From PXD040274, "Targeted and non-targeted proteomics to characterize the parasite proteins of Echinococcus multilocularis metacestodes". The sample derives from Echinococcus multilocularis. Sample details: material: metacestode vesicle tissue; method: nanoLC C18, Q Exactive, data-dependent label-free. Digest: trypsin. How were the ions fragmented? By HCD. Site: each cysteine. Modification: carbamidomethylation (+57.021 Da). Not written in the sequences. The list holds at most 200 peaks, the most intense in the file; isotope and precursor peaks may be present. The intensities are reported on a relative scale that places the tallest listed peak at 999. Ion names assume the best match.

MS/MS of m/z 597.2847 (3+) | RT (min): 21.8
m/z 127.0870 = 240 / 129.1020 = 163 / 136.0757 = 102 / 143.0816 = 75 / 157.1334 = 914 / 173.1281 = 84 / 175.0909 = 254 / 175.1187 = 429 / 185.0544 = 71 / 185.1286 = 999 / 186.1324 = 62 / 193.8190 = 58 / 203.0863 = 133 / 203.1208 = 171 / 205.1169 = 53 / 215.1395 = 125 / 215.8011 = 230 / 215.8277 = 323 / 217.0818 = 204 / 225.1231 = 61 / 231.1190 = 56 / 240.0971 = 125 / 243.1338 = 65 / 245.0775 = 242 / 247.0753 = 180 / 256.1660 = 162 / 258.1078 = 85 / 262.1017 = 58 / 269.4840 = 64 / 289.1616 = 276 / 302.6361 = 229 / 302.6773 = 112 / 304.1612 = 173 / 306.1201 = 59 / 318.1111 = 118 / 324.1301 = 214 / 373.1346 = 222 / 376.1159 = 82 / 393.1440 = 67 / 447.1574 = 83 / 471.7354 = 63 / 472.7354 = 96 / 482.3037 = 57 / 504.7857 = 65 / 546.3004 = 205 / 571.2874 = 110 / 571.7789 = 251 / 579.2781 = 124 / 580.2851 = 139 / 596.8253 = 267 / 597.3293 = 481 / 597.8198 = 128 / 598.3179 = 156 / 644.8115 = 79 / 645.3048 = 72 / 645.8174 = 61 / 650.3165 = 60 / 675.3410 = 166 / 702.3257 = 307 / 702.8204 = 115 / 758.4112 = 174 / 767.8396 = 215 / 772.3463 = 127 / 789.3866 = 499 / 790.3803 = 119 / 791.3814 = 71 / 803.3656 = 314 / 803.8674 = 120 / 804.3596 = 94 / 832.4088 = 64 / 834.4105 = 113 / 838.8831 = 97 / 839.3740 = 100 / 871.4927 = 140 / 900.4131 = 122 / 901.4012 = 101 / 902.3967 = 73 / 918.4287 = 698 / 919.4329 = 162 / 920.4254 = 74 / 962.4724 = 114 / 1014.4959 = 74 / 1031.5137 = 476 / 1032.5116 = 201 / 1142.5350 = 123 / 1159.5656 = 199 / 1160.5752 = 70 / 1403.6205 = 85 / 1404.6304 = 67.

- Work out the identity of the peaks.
  175.1187 y_1
304.1612 y_2
546.3004 y_4
675.3410 y_5
789.3866 y_6
918.4287 y_7
1031.5137 y_8
1159.5656 y_9
580.2851 y_9^2+
644.8115 y_10^2+
702.3257 y_11^2+
767.8396 y_12^2+
803.3656 y_13^2+
838.8831 y_14^2+
185.1286 b_2
256.1660 b_3
900.4131 y_7-18
901.4012 y_7-17
1014.4959 y_8-17
1142.5350 y_9-17
571.2874 y_9-18^2+
571.7789 y_9-17^2+
157.1334 a_2
143.0816 AA internal
175.0909 AM-28 internal
203.0863 AM internal
215.1395 LE-28 internal
217.0818 DE-28 internal
225.1231 LE-18 internal
240.0971 EQ-18 internal
243.1338 LE internal
245.0775 DE internal
247.0753 MD internal
258.1078 EQ internal
318.1111 AMD internal
373.1346 DEQ internal
376.1159 MDE internal
447.1574 AMDE internal
186.1324 b_2 isotope
803.8674 y_13^2+ isotope
902.3967 y_7-17 isotope
919.4329 y_7 isotope
1032.5116 y_8 isotope
1160.5752 y_9 isotope

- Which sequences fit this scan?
  LAAMDEQLENENKER (0.99)

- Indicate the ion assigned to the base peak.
  At m/z 185.1286 the ion is b_2, which denotes the first 2 residues (LA), charge 1+.

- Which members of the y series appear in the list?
  y1, y2, y4, y5, y6, y7, y8, y9, y10, y11, y12, y13 and y14.

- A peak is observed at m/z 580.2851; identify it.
  m/z 580.2851 is y_9^2+: the last 9 residues (QLENENKER), charge 2+.

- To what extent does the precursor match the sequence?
  Theory gives m/z 597.2844; the error is then +0.6 ppm.